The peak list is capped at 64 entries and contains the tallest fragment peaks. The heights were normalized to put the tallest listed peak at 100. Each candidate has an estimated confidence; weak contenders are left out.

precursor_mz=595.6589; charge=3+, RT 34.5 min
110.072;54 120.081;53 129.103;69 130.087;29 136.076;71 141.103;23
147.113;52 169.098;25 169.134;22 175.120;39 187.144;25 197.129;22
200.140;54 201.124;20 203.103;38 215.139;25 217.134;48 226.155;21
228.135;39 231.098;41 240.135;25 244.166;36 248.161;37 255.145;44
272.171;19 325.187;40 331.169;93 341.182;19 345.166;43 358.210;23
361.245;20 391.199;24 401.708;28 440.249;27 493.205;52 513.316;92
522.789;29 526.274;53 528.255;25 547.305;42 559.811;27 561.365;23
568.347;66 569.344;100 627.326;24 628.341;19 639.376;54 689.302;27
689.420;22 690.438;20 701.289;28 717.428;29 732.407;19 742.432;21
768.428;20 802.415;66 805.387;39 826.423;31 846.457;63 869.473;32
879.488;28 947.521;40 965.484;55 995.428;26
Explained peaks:
- 175.120: y1
- 272.171: y2
- 569.344: y5
- 732.407: y6
- 846.457: y7
- 528.255: b4
- 627.326: b5
- 826.423: b7
- 255.145: y2-NH3
- 228.135: y4-NH3^2
- 391.199: int(NIY)
- 110.072: imm. H
- 136.076: imm. Y
Proposed peptides:
1) HNIYVQAINYPTVPR | fairly high
Calculated monoisotopic mass: 1783.9370 Da
Error: +10.0 ppm
Intensity explained: 23%
Bond coverage: 8 of 14
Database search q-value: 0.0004
From protein: 5-aminolevulinate synthase, non-specific, mitochondrial (ALAS1, P13196)
Residues: 551-565
Taxon: Homo sapiens
Precursor neutral mass: 1783.955 Da

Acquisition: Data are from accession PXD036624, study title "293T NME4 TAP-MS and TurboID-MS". Organism: Homo sapiens. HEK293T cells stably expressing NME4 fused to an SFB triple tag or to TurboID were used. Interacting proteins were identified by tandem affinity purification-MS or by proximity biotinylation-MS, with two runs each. Sample conditions: strain: HEK293T; material: cells; treatment: bait: NME4. Cleaved with trypsin. Acquisition: HCD on Q Exactive HF.